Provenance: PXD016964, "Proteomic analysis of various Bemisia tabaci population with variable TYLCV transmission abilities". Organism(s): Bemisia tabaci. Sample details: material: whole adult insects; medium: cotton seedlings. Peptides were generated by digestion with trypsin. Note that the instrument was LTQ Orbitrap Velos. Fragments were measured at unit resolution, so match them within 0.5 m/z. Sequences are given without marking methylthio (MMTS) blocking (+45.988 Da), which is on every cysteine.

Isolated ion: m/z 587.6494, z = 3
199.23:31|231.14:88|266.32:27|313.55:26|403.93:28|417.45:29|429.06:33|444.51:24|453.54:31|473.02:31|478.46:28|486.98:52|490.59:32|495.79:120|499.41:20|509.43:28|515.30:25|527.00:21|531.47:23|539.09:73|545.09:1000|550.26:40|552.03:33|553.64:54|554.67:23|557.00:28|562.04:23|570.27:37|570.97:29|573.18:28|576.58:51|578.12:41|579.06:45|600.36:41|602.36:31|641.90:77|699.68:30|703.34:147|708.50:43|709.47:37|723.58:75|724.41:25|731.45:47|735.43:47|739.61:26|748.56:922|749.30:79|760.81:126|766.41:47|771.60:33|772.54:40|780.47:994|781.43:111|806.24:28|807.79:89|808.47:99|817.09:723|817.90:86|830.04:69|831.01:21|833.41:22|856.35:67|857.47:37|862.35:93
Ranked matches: {"KHPTENVVFAEFSKK": 0.99}
Modifications: none
Chemical formula: C81H125N21O23
Calculated mass: 1759.9257 Da
Error: +0.4 ppm
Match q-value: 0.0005
From protein: HMG box domain-containing protein (BEMITA_LOCUS14075, A0A9P0ALQ2)
Location: 180-194
Observed mass: 1759.926 Da
Residues the ladder does not order: P3-E11, F12-K15
Ions assigned: y4 at 509.43, y14^3+ at 545.09, y13^2+ at 748.56, b14^2+ or y14-H2O^2+ at 807.79, y14^2+ at 817.09